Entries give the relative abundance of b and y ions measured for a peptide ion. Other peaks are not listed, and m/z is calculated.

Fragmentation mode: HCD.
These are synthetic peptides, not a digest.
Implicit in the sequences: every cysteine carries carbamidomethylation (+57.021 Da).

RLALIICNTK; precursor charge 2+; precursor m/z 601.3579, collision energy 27
147.1128,375 "y1"; 248.1605,517 "y2"; 270.1924,21 "b2"; 284.2025,24 "b5++"; 340.7445,85 "b6++"
341.2296,60 "b3"; 362.2034,273 "y3"; 420.7598,43 "b7++"; 454.3136,171 "b4"; 477.7813,23 "b8++"
522.2341,491 "y4"; 528.3051,389 "b9++"; 567.3977,759 "b5"; 635.3181,334 "y5"; 680.4818,999 "b6"
748.4022,97 "y6"; 840.5124,435 "b7"; 861.4863,52 "y7"; 932.5234,41 "y8"; 954.5554,475 "b8"
1045.6074,96 "y9"; 1055.6030,401 "b9"

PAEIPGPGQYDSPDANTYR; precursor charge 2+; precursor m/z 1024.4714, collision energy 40
169.0972,612 "b2"; 175.1190,124 "y1"; 298.1397,999 "b3"; 338.1823,54 "y2"; 411.2238,55 "b4"
439.2299,41 "y3"; 553.2729,41 "y4"; 624.3100,497 "y5"; 739.3369,37 "y6"; 742.3260,17 "y13++"
819.3632,55 "y15++"; 836.3897,183 "y7"; 923.4218,441 "y8"; 1038.4487,108 "y9"; 1201.5120,132 "y10"
1329.5706,20 "y11"; 1386.5920,44 "y12"; 1483.6448,32 "y13"; 1540.6663,35 "y14"; 1637.7190,141 "y15"

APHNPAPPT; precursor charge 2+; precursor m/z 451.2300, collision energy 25
120.0655,2 "y1"; 169.0972,10 "b2"; 210.6031,1 "b4++"; 217.1183,297 "y2"; 259.1295,24 "b5++"
294.6481,49 "b6++"; 306.1561,32 "b3"; 314.1711,999 "y3"; 343.1745,242 "b7++"; 385.2082,3 "y4"
391.7008,72 "b8++"; 415.7114,3 "y8++"; 420.1990,252 "b4"; 482.2609,7 "y5"; 517.2518,60 "b5"
588.2889,477 "b6"; 596.3038,3 "y6"; 685.3416,81 "b7"; 733.3628,2 "y7"; 830.4155,1 "y8"

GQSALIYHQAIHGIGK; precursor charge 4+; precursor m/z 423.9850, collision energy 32
147.1128,215 "y1"; 186.0873,564 "b2"; 204.1343,640 "y2"; 256.1530,168 "y5++"; 312.6950,12 "y6++"
317.2183,144 "y3"; 320.8506,105 "y9+++"; 348.2136,18 "y7++"; 374.2398,566 "y4"; 412.2429,50 "y8++"
412.8998,132 "y11+++"; 450.5945,107 "y12+++"; 474.2735,28 "y13+++"; 480.7723,999 "y9++"; 503.2842,54 "y14+++"
511.2987,441 "y5"; 535.2749,19 "b10++"; 562.3040,687 "y10++"; 618.8460,327 "y11++"; 624.3828,124 "y6"
675.3881,248 "y12++"; 695.4199,335 "y7"; 710.9066,36 "y13++"; 823.4785,359 "y8"; 960.5374,129 "y9"
1123.6007,62 "y10"

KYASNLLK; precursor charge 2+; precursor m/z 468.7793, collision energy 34
147.1128,498 "y1"; 260.1969,272 "y2"; 292.1656,63 "b2"; 363.2027,48 "b3"; 373.2809,111 "y3"
450.2347,18 "b4"; 487.3239,72 "y4"; 564.2776,173 "b5"; 574.3559,184 "y5"; 645.3930,817 "y6"
677.3617,279 "b6"; 790.4457,100 "b7"; 808.4564,999 "y7"